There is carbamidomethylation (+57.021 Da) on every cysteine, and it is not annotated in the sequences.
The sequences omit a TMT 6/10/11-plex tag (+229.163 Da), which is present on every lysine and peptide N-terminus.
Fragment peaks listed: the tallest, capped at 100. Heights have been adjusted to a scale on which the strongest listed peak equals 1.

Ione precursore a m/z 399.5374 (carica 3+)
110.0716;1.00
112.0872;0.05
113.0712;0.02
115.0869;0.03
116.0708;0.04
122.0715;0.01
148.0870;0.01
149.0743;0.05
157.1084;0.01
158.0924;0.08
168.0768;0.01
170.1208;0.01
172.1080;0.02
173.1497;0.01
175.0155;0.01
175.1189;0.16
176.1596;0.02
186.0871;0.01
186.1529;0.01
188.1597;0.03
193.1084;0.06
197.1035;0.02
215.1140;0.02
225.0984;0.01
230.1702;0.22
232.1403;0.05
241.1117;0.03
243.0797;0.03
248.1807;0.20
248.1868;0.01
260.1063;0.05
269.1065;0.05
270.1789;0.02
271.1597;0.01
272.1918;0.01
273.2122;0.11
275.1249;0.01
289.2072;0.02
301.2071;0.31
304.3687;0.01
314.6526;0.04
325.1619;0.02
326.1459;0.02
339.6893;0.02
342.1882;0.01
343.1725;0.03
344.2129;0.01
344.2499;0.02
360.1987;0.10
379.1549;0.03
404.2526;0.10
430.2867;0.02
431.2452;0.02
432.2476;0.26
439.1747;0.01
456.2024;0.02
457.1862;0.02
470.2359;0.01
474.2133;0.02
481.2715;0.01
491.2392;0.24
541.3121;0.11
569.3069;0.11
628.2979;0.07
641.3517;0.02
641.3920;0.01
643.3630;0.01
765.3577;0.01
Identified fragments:
m/z 110.07: Imm-H
m/z 112.09: Imm-R-NH3
m/z 157.11: y1-H2O
m/z 158.09: y1-NH3
m/z 175.12: y1
m/z 186.09: int(QG)
m/z 215.11: y2-NH3
m/z 230.17: intact tag
m/z 232.14: y2
m/z 241.11: int(MH-CO)
m/z 260.11: int(MQ)
m/z 269.11: int(MH)
m/z 273.21: a1
m/z 275.12: int(HH)
m/z 301.21: b1
m/z 314.65: y5 2+
m/z 342.19: y3-H2O
m/z 343.17: y3-NH3
m/z 360.20: y3
m/z 404.25: a2
m/z 432.25: b2
m/z 474.21: y4-NH3
m/z 491.24: y4
m/z 541.31: a3
m/z 569.31: b3
m/z 628.30: y5
m/z 765.36: y6
Interpretation: AMHHMQGR
Estimated confidence: confident
Competing matches: none close
PTMs: only the fixed ones; Precursor error: -0.2 ppm; Explained intensity: 78%; Backbone bonds with an ion: 7 of 7; Protein match: Ankyrin repeat and BTB/POZ domain-containing protein 2 (ABTB2, Q8N961); Position in protein: 350-357; Species: Homo sapiens; Neutral mass: 1195.590 Da

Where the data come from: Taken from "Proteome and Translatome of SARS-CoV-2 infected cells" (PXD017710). Taxonomy: Homo sapiens. Recorded for this sample: run type: fraction series; material: cells; fraction: 5. Digestion was done with trypsin. Instrument and fragmentation method: Q Exactive HF, HCD.